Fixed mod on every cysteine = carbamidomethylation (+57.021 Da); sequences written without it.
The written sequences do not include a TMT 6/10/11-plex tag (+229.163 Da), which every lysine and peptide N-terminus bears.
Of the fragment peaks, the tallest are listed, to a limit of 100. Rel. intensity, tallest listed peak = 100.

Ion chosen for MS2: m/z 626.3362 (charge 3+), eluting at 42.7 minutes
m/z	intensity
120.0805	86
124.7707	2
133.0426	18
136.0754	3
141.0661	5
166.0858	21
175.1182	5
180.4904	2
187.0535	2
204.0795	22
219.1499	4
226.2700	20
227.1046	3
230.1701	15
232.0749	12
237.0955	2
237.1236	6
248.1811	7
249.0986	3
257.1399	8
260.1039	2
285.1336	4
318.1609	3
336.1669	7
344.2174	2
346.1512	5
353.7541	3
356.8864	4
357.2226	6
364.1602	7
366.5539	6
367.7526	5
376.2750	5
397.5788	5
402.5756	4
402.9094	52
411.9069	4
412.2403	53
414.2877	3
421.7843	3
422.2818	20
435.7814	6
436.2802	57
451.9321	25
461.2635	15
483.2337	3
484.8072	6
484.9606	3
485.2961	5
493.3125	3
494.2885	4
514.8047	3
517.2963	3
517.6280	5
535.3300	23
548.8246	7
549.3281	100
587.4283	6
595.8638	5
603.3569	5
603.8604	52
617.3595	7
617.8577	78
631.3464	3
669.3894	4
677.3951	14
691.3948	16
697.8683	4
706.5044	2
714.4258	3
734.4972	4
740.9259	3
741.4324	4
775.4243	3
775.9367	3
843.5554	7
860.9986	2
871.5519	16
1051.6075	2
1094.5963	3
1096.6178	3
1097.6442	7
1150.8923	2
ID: KFHPEHFVCAF
Reliability: secure
Formula: C84[13C]8H131N19[15N]2O19S | Monoisotopic mass: 1875.9860 Da | Backbone bonds with an ion: 10 of 10 | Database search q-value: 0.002 | Observed mass: 1875.987 Da | Specificity: one end was not made by the enzyme
Fragment matches: 166.0858 y1, 237.1236 y2, 587.4283 b1, 734.4972 b2, 367.7526 b2(2+), 871.5519 b3, 436.2802 b3(2+), 484.8072 b4(2+), 1097.6442 b5, 549.3281 b5(2+), 617.8577 b6(2+), 691.3948 b7(2+), 740.9259 b8(2+), 706.5044 a2, 843.5554 a3, 204.0795 int. CA-28, 227.1046 int. PE, 232.0749 int. CA, 257.1399 int. FH-28, 260.1039 int. VC, 285.1336 int. FH, 346.1512 int. HPE-18, 364.1602 int. HPE, 120.0805 imm. F, 133.0426 imm. C(cam), 230.1701 intact tag, 741.4324 b8(2+) 13C

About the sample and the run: Sampled organism(s): Homo sapiens. enzyme=trypsin. Instrument: Orbitrap Fusion, HCD.